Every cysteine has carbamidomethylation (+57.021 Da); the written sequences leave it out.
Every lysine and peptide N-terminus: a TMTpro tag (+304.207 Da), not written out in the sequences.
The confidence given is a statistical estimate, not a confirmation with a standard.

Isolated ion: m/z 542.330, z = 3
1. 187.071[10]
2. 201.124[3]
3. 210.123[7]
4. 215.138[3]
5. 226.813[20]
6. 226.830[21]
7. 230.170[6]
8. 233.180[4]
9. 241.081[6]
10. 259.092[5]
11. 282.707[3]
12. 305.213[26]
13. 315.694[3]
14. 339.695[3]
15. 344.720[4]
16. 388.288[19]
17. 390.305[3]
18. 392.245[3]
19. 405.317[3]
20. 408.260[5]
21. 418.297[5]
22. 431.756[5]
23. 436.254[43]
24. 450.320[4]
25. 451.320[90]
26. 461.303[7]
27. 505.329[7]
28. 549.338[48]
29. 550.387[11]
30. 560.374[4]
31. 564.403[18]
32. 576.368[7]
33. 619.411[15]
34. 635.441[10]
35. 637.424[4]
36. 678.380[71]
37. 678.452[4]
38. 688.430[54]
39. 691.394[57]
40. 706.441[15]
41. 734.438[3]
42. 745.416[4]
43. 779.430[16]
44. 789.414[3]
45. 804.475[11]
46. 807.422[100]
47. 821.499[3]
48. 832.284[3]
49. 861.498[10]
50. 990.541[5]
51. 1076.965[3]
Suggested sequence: SLADIGEALK, probability 0.99
Formula: C60[13C]14H127N13[15N]4O22; Calculated monoisotopic mass: 1623.9693 Da; Matched intensity: 32%; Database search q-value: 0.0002; Measured neutral mass: 1623.968 Da
Peak identities: 282.707 (y2++); 305.213 (tag ion); 392.245 (b1); 451.320 (y1); 505.329 (b2); 564.403 (y2); 576.368 (b3); 635.441 (y3); 691.394 (b4); 804.475 (b5); 821.499 (y5); 861.498 (b6); 990.541 (b7)

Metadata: Peptides were generated by digestion with trypsin. Spectra were acquired on Orbitrap Fusion Lumos.